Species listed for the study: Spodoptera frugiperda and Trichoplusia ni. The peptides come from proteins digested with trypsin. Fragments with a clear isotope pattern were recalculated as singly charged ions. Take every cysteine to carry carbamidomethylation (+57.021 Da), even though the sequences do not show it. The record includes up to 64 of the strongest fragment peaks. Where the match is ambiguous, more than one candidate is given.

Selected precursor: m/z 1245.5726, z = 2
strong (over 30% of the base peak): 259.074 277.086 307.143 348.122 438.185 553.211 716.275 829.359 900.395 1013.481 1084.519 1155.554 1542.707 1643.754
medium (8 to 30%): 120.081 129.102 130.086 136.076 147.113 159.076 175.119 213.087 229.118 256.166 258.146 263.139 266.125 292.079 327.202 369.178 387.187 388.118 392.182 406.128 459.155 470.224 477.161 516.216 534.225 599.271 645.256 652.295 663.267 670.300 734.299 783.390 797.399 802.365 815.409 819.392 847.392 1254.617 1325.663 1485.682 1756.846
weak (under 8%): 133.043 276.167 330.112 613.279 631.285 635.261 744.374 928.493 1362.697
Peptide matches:
#1 TGVEM[+15.9949]EALTGCAVAALALYDMCK, probability 99%
Mods: oxidation on M5
Precursor error: -0.2 ppm
Backbone bonds with an ion: 21 of 22
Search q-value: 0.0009
Protein: Cyclic pyranopterin monophosphate synthase-like (LOC126912955, A0A9R0F742)
Protein positions: 99-121
Protein's organism: Spodoptera frugiperda
Observed mass: 2489.131 Da
Residues the ladder does not order: T1-G2
Explained peaks:
  129.102 y1-H2O
  130.086 y1-NH3
  133.043 immonium C(cam)
  136.076 immonium Y
  147.113 y1
  159.076 b2
  229.118 internal-VE
  256.166 internal-AAL
  258.146 b3
  259.074 internal-EM[+15.9949]-H2O
  277.086 internal-EM[+15.9949]
  292.079 internal-MC
  307.143 y2
  327.202 internal-AALA
  330.112 internal-M[+15.9949]EA-H2O
  348.122 internal-M[+15.9949]EA
  369.178 b4-H2O
  387.187 b4
  388.118 internal-EM[+15.9949]E-H2O
  392.182 internal-LYD
  406.128 internal-EM[+15.9949]E
  438.185 y3
  470.224 b5-CH4SO
  516.216 b5-H2O
  534.225 b5
  553.211 y4
  599.271 b6-CH4SO
  645.256 b6-H2O
  663.267 b6
  670.300 b7-CH4SO
  716.275 y5
  734.299 b7
  783.390 b8-CH4SO
  819.392 a8
  829.359 y6
  847.392 b8
  900.395 y7
  1013.481 y8
  1084.519 y9
  1155.554 y10
  1254.617 y11
  1325.663 y12
  1485.682 y13
  1542.707 y14
  1643.754 y15
  1756.846 y16